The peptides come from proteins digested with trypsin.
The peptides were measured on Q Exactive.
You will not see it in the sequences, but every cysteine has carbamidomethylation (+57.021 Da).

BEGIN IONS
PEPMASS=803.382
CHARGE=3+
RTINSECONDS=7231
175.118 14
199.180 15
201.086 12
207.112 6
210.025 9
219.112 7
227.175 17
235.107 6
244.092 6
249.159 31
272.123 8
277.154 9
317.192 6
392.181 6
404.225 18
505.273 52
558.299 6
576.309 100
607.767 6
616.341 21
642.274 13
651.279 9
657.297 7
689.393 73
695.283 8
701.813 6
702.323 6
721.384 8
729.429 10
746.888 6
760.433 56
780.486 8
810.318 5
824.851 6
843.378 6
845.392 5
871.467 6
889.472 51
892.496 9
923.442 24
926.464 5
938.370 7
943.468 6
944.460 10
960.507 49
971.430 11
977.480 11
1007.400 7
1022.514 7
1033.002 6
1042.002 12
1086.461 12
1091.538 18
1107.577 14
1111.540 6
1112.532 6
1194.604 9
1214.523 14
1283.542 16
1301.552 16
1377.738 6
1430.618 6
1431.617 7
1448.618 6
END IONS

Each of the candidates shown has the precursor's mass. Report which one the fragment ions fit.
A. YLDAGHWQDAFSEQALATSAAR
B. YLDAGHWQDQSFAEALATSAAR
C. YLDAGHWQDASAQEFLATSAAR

YLDAGHWQDQSFAEALATSAAR (B). Matched b and y ions stand at 14 for A, 23 for B and 12 for C.

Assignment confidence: 0.99
Peak assignments: 175.118 y1 +R; 317.192 y3 +AA; 404.225 y4 +S; 505.273 y5 +T; 576.309 y6 +A; 689.393 y7 +L; 760.433 y8 +A; 889.472 y9 +E; 960.507 y10 +A; 1107.577 y11 +F; 1194.604 y12 +S; 277.154 b2 +YL; 392.181 b3 +D; 657.297 b6 +AGH; 843.378 b7 +W; 971.430 b8 +Q; 1086.461 b9 +D; 1214.523 b10 +Q; 607.767 b10(2+); 1301.552 b11 +S; 651.279 b11(2+); 1448.618 b12 +F; 824.851 b14(2+) +AE; 558.299 y6-H2O; 871.467 y9-H2O; 1283.542 b11-H2O; 642.274 b11-H2O(2+); 1430.618 b12-H2O; 249.159 a2; 201.086 internal AE; 207.112 internal SF-CO; 219.112 internal FA; 235.107 internal SF; 244.092 internal QD; 272.123 internal AEA; 1431.617 b12-H2O 13C